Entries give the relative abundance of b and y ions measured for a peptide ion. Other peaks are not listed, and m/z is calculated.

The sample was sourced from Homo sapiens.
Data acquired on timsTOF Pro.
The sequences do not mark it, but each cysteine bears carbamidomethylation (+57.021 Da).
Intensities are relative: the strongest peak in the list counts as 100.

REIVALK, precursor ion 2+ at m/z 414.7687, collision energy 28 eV
260.197	16	y2
286.151	15	b2
399.235	35	b3
498.303	100	b4
569.341	70	b5
672.429	21	y6
682.425	28	b6

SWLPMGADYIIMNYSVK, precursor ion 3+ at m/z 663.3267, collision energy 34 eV
496.277	100	y4
610.320	46	y5
741.360	38	y6
743.354	36	b7
854.444	56	y7
967.528	49	y8
1021.445	51	b9
1245.618	32	y10

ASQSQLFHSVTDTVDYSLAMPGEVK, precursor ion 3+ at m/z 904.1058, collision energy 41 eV
246.181	29	y2
375.224	46	y3
432.245	57	y4
493.738	83	b9(2+)
502.226	59	b5
529.298	40	y5
543.272	56	b10(2+)
593.796	50	b11(2+)
615.310	68	b6
651.310	59	b12(2+)
660.339	42	y6
701.833	100	b13(2+)
705.353	43	y13(2+)
731.376	95	y7
751.368	74	b14(2+)
762.378	45	b7
808.881	52	b15(2+)
813.390	22	y15(2+)
844.460	51	y8
899.437	40	b8
906.440	5	y17(2+)
931.492	50	y9
933.929	64	b17(2+)
986.469	36	b9
1085.537	47	b10
1094.555	12	y10
1168.547	22	b22(2+)
1186.585	32	b11
1209.582	31	y11
1301.612	46	b12
1308.650	42	y12
1402.660	35	b13
1409.698	30	y13

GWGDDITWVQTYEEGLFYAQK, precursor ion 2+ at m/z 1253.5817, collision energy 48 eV
275.171	100	y2
346.208	69	y3
509.272	45	y4
644.267	40	b6
656.340	25	y5
745.315	66	b7
826.446	64	y7
931.394	29	b8
1030.463	38	b9
1158.521	38	b10
1247.594	20	y10
1476.701	53	y12

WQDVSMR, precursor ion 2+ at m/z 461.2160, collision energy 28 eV
306.159	86	y2
393.191	44	y3
492.260	57	y4
607.287	100	y5
735.345	99	y6

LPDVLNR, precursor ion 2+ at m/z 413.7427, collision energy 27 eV
289.162	86	y2
402.246	54	y3
425.239	21	b4
501.314	73	y4
616.341	100	y5
713.394	66	y6

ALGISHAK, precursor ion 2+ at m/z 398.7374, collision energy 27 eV
218.150	100	y2
355.209	45	y3
442.241	44	y4
442.266	43	b5
555.325	41	y5
612.346	67	y6
725.430	49	y7

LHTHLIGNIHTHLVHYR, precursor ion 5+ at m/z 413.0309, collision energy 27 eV
238.124	46	y3(2+)
251.150	100	b2
338.182	27	y2
352.198	31	b3
412.730	36	y6(2+)
475.241	33	y3
489.257	26	b4
574.310	42	y4
673.857	25	y11(2+)
687.394	43	y5
715.425	33	b6
730.399	6	y12(2+)
772.446	46	b7
824.453	42	y6
886.489	17	b8
925.500	16	y7
999.573	11	b9
1062.559	33	y8